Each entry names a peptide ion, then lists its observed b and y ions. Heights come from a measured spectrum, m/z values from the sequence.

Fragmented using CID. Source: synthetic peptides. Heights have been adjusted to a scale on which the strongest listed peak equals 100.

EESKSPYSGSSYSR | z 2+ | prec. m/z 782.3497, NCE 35
259.092 1 b2
262.151 1 y2
346.124 1 b3
372.170 4 y7^2
425.214 1 y3
474.219 5 b4
483.214 1 b9^2
502.228 1 y9^2
512.246 3 y4
545.744 4 y10^2
561.251 12 b5
570.246 1 b11^2
599.278 3 y5
609.791 7 y11^2
651.778 1 b12^2
653.307 46 y12^2
656.300 8 y6
658.304 1 b6
695.294 1 b13^2
717.828 10 y13^2
743.332 11 y7
821.368 2 b7
906.395 4 y8
908.400 1 b8
965.421 1 b9
1003.448 100 y9
1052.453 1 b10
1090.480 63 y10
1139.485 1 b11
1218.575 1 y11
1302.548 1 b12
1305.607 2 y12
1389.580 1 b13

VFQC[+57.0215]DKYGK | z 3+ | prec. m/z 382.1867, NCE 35
147.113 1 y1
184.102 1 y3^2
204.134 1 y2
247.144 17 b2
248.150 3 y4^2
305.663 1 y5^2
367.198 2 y3
375.203 1 b3
389.681 1 b6^2
449.708 100 y7^2
495.293 1 y4
499.724 1 b8^2
535.233 1 b4
610.320 1 y5
650.260 1 b5
770.350 2 y6
778.355 1 b6
898.409 1 y7
941.419 1 b7

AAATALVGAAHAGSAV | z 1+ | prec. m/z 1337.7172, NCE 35
404.214 1 y5
499.287 2 b6
541.273 20 y6
598.356 1 b7
612.310 12 y7
655.377 5 b8
683.347 5 y8
726.414 8 b9
740.369 32 y9
797.452 12 b10
839.437 13 y10
934.510 61 b11
952.521 11 y11
1005.548 100 b12
1023.558 5 y12
1062.569 34 b13
1124.606 7 y13
1149.601 33 b14
1195.643 9 y14
1220.638 55 b15
1266.680 2 y15

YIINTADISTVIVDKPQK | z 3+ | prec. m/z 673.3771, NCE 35
275.171 1 y2
277.155 8 b2
372.224 1 y3
390.239 2 b3
414.253 1 y7^2
463.787 1 y8^2
500.319 2 y4
504.282 1 b4
514.311 1 y9^2
557.827 1 y10^2
605.329 1 b5
614.369 1 y11^2
615.346 1 y5
707.401 5 y13^2
714.414 1 y6
757.925 7 y14^2
791.393 1 b7
814.946 24 y15^2
823.954 1 b15^2
827.499 1 y7
871.488 100 y16^2
872.480 26 b16^2
904.477 1 b8
926.567 1 y8
928.030 3 y17^2
936.509 1 b17^2
991.509 1 b9
1114.647 1 y10
1191.626 1 b11
1227.731 1 y11
1342.758 1 y12
1413.795 1 y13

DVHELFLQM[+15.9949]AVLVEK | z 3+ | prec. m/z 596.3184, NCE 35
188.116 1 y3^2
215.103 1 b2
241.106 1 b4^2
276.155 13 y2
294.192 1 y5^2
297.648 1 b5^2
352.162 3 b3
371.182 6 b6^2
375.224 21 y3
403.228 21 y7^2
427.724 19 b7^2
467.257 54 y8^2
481.204 12 b4
488.308 40 y4
491.753 54 b8^2
523.799 48 y9^2
565.271 95 b9^2
587.376 100 y5
600.790 6 b10^2
650.324 44 b11^2
653.876 3 y11^2
658.413 63 y6
706.866 48 b12^2
718.397 4 y12^2
741.357 54 b6
756.400 36 b13^2
786.926 41 y13^2
805.449 80 y7
820.921 32 b14^2
836.461 4 y14^2
854.441 36 b7
933.507 16 y8
982.499 12 b8
1046.591 2 y9
1129.535 1 b9
1193.660 1 y10
1200.572 2 b10
1299.640 1 b11
1306.744 1 y11
1412.724 1 b12
1435.786 1 y12

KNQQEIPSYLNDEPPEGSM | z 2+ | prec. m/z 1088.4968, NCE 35
371.204 1 b3
423.154 1 y4
499.262 2 b4
520.207 5 y5
601.314 1 b10^2
617.260 61 y6
628.305 4 b5
658.336 1 b11^2
741.389 65 b6
746.303 4 y7
780.370 1 b13^2
828.897 1 b14^2
838.442 2 b7
861.329 2 y8
877.423 1 b15^2
925.474 6 b8
941.945 3 b16^2
970.455 2 b17^2
975.372 9 y9
1013.971 5 b18^2
1088.456 1 y10
1088.537 1 b9
1201.621 15 b10
1251.520 4 y11
1315.664 5 b11
1338.552 2 y12
1430.691 9 b12
1435.605 100 y13
1548.689 7 y14
1559.734 49 b13
1656.786 2 b14
1677.731 1 y15
1753.839 1 b15
1805.790 1 y16
1933.848 1 y17

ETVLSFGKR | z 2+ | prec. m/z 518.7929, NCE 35
175.119 13 y1
231.098 6 b2
254.156 1 y4^2
297.672 6 y5^2
303.214 2 y2
330.166 15 b3
354.214 16 y6^2
360.235 25 y3
403.748 40 y7^2
443.250 6 b4
454.272 30 y8^2
507.304 38 y4
530.282 3 b5
594.336 100 y5
677.350 1 b6
707.420 61 y6
734.372 1 b7
806.488 21 y7
862.467 5 b8
907.536 1 y8

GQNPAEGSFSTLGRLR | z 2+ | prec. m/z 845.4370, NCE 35
288.203 8 y2
300.130 4 b3
397.183 2 b4
444.304 6 y3
468.220 6 b5
475.283 5 y8^2
501.326 12 y4
518.799 12 y9^2
547.309 82 y10^2
597.263 19 b6
614.410 12 y5
647.349 6 y12^2
654.284 10 b7
695.875 100 y13^2
715.457 14 y6
741.316 8 b8
752.897 36 y14^2
758.381 14 b15^2
802.489 41 y7
816.926 48 y15^2
888.385 7 b9
949.558 8 y8
975.417 5 b10
1036.590 7 y9
1076.464 48 b11
1093.611 36 y10
1189.548 6 b12
1222.654 5 y11
1246.570 7 b13
1293.691 5 y12
1390.744 7 y13
1402.671 12 b14
1504.787 1 y14
1515.755 20 b15

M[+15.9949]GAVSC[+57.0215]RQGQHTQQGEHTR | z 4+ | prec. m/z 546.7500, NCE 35
175.119 1 y1
205.064 7 b2
207.116 1 y3^2
271.638 1 y4^2
276.101 9 b3
276.167 9 y2
300.148 1 y5^2
364.178 1 y6^2
365.176 1 y9^3
375.170 2 b4
389.670 1 b7^2
407.862 1 y10^3
410.182 1 b11^3
413.226 4 y3
426.869 1 y11^3
428.207 1 y7^2
443.864 1 b12^3
462.202 1 b5
469.556 1 y12^3
478.731 8 y8^2
486.551 2 b13^3
521.589 6 y13^3
529.237 4 b14^3
542.268 1 y4
548.244 1 b15^3
574.933 6 y14^3
599.290 6 y5
603.943 64 y15^3
611.290 1 y10^2
614.769 2 b11^2
622.232 1 b6
636.944 100 b17^3
636.966 100 y16^3
639.800 1 y11^2
660.645 42 y17^3
665.293 1 b12^2
670.627 1 b18^3
679.652 53 y18^3
703.830 1 y12^2
727.348 4 y6
729.322 1 b13^2
821.862 1 b15^2
855.407 2 y7
861.896 1 y14^2
886.384 1 b16^2
906.392 1 b8
956.454 1 y8
963.414 1 b9
990.464 1 y17^2
1091.472 1 b10
1093.513 1 y9

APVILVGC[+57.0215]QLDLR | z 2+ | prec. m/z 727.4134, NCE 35
268.166 4 b3
288.203 14 y2
381.250 12 b4
402.705 1 y6^2
403.230 8 y3
431.216 1 y7^2
480.750 5 y8^2
494.334 22 b5
516.314 5 y4
537.292 2 y9^2
593.402 40 b6
643.368 2 y11^2
644.373 6 y5
650.424 9 b7
691.895 4 y12^2
804.403 20 y6
810.454 3 b8
861.425 100 y7
938.513 5 b9
960.493 56 y8
1051.597 11 b10
1073.577 33 y9
1166.624 18 b11
1186.661 12 y10
1279.708 6 b12
1285.730 3 y11
1382.782 1 y12

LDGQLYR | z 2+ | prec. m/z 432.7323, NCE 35
175.119 13 y1
229.118 36 b2
286.140 4 b3
290.166 1 y4^2
318.677 2 y5^2
338.182 37 y2
376.190 1 y6^2
414.198 12 b4
451.266 45 y3
527.282 7 b5
579.325 6 y4
636.346 100 y5
690.346 5 b6
751.373 25 y6

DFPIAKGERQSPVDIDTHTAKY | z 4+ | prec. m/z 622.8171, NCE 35
182.081 4 y1
191.110 1 y3^2
207.111 1 y5^3
263.103 7 b2
279.136 1 y7^3
310.164 9 y5^2
310.176 9 y2
338.850 1 b9^3
360.155 3 b3
360.687 36 y6^2
365.200 1 b7^2
381.213 3 y3
381.537 3 b10^3
388.196 1 y10^3
410.547 2 b11^3
418.201 1 y7^2
420.547 1 y11^3
449.558 1 y12^3
473.239 2 b4
474.743 36 y8^2
482.261 12 y4
492.244 1 y13^3
507.772 2 b9^2
514.263 2 b14^3
532.256 3 y9^2
544.277 9 b5
544.278 9 y14^3
551.958 1 b15^3
590.300 32 b16^3
615.317 1 b11^2
630.317 3 y11^2
648.997 8 y17^3
663.844 3 b12^2
672.372 1 b6
672.676 22 y18^3
673.833 12 y12^2
703.352 10 b19^3
710.371 17 y19^3
713.378 17 b13^2
720.367 9 y6
727.031 6 b20^3
729.393 2 b7
737.862 23 y13^2
769.729 50 b21^3
770.891 100 b14^2
791.745 1 y21^3
827.433 17 b15^2
835.394 7 y7
858.436 2 b8
880.434 1 y15^2
884.947 74 b16^2
908.945 7 y16^2
935.471 5 b17^2
948.479 3 y8
972.992 1 y17^2
1004.000 1 b18^2
1008.511 5 y18^2
1014.537 1 b9
1054.524 1 b19^2
1063.505 3 y9
1090.043 1 b20^2
1113.579 1 y20^2
1142.595 1 b10
1162.574 1 y10
1229.627 1 b11
1259.627 1 y11
1326.680 1 b12
1346.659 1 y12
1869.934 1 b17

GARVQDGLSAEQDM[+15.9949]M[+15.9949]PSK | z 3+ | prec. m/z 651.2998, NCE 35
234.145 1 y2
285.167 2 b3
313.138 2 y5^2
314.164 1 b6^2
331.198 35 y3
370.651 1 y6^2
384.235 3 b4
399.217 5 b8^2
434.681 12 y7^2
442.733 10 b9^2
478.233 29 y4
478.251 29 b10^2
499.202 10 y8^2
512.294 5 b5
534.720 19 y9^2
542.773 48 b11^2
578.236 31 y10^2
606.802 41 b12^2
625.268 18 y5
627.321 9 b6
663.289 7 y12^2
664.315 7 b13^2
684.342 5 b7
737.833 19 b14^2
740.295 39 y6
784.832 2 y14^2
797.426 35 b8
811.351 100 b15^2
834.366 1 y15^2
859.877 4 b16^2
868.354 43 y7
884.458 20 b9
903.393 43 b17^2
912.417 1 y16^2
955.496 16 b10
997.396 26 y8
1068.434 7 y9
1084.538 7 b11
1155.466 7 y10
1212.597 1 b12
1325.571 1 y12
1327.624 1 b13
1474.659 1 b14